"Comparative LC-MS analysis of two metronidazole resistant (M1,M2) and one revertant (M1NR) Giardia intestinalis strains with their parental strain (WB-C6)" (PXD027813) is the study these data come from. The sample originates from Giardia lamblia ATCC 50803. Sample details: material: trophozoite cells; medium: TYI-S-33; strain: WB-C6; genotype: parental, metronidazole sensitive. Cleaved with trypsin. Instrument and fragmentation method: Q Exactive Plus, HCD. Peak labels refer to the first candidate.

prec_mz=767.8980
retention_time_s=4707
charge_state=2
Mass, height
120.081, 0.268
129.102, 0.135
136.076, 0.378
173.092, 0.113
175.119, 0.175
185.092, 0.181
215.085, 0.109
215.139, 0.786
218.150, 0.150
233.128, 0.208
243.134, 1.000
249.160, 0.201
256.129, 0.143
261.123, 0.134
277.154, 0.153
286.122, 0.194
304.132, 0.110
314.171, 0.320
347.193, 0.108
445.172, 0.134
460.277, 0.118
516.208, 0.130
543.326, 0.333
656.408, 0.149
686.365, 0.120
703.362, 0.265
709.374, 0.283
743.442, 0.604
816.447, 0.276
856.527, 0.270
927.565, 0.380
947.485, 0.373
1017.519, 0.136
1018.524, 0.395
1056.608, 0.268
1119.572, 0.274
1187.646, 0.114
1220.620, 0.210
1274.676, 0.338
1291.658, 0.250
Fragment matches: 175.119: y1 +R, 543.326: y5, 656.408: y6 +I, 743.442: y7 +S, 856.527: y8 +I, 927.565: y9 +A, 1056.608: y10 +E, 1187.646: y11 +M, 1274.676: y12 +S, 686.365: y13^2+ +P, 261.123: b2 +YP, 233.128: a2, 256.129: int(GPT), 136.076: imm Y
Assignment: YPSMEAISIGPTIR, 99%
PTMs: none | Molecular formula: C68H111N17O21S | Intensity explained: 35% | Backbone bonds with an ion: 10 of 13 | Protein: Aminoacyl-histidine dipeptidase (GL50803_0015832, A0A644FAV9) | Position in protein: 464-477 | Taxon: Giardia intestinalis | Measured neutral mass: 1533.781 Da | Order not shown by the fragments: G10-I13
Apparently also in the isolation window: LEATTAMINELEAK, 2+, precursor 767.40. Ions: 218.150: y2, 243.134: b2, 314.171: b3, 347.193: y3, 460.277: y4, 703.362: y6, 816.447: y7, 947.485: y8, 1018.524: y9, 1119.572: y10, 1220.620: y11, 1291.658: y12